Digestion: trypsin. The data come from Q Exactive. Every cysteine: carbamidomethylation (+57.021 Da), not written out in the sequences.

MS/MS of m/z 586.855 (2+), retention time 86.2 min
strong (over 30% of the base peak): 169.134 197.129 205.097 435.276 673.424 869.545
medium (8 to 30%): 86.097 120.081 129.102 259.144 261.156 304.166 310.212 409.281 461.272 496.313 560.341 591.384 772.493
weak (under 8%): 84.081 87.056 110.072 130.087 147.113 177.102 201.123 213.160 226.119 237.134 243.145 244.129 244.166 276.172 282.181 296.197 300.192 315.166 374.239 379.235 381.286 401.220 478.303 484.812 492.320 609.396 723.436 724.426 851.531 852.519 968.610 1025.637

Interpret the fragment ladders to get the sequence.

The 2+ precursor ion, m/z 586.855, has neutral mass 1171.695 Da.

y series, read from the C-terminus, starting from water plus a proton (19.018):
y1 147.113: +128.095 = K
y2 261.156: +114.043 = N
y3 374.239: +113.083 = L/I
y4 461.272: +87.033 = S
y5 560.341: +99.069 = V
y6 673.424: +113.083 = L/I
y7 772.493: +99.069 = V
y8 869.545: +97.052 = P
y9 968.610: +99.065 = V
y10 1025.637: +57.027 = G
Last y -> MH+ (whole peptide): 147.07 = F

b-ion ladder, read starting at the N-terminus, from a single proton (1.007):
b2 205.097: +204.090 = a gap (could be F + G, in either order)
b3 304.166: +99.069 = V
b4 401.220: +97.054 = P

Peptide: FGVPVLVSINK | calculated mass: 1171.696 Da. The mass differences alone cannot distinguish L from I.

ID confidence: high
Fragment annotation: {"869.55": "y8+", "435.28": "y8++", "205.10": "b2+", "673.42": "y6+", "169.13": "internal VP-CO", "197.13": "internal VP", "461.27": "y4+", "120.08": "Imm-F", "560.34": "y5+", "310.21": "internal PVL", "772.49": "y7+", "261.16": "y2+", "409.28": "internal VPVL", "304.17": "b3+", "129.10": "y1-H2O+", "86.10": "Imm-L/I", "496.31": "internal PVLVS", "177.10": "a2+", "374.24": "y3+", "147.11": "y1+", "1025.64": "y10+", "244.13": "y2-NH3+", "852.52": "y8-NH3+", "84.08": "Imm-K-NH3", "213.16": "internal VL", "609.40": "internal PVLVSI", "484.81": "y9++", "851.53": "y8-H2O+", "130.09": "y1-NH3+", "296.20": "internal VPV", "282.18": "internal LVS-H2O", "401.22": "b4+", "300.19": "internal LVS", "315.17": "internal SIN", "276.17": "a3+", "968.61": "y9+", "201.12": "internal SI", "243.15": "y2-H2O+", "87.06": "Imm-N"}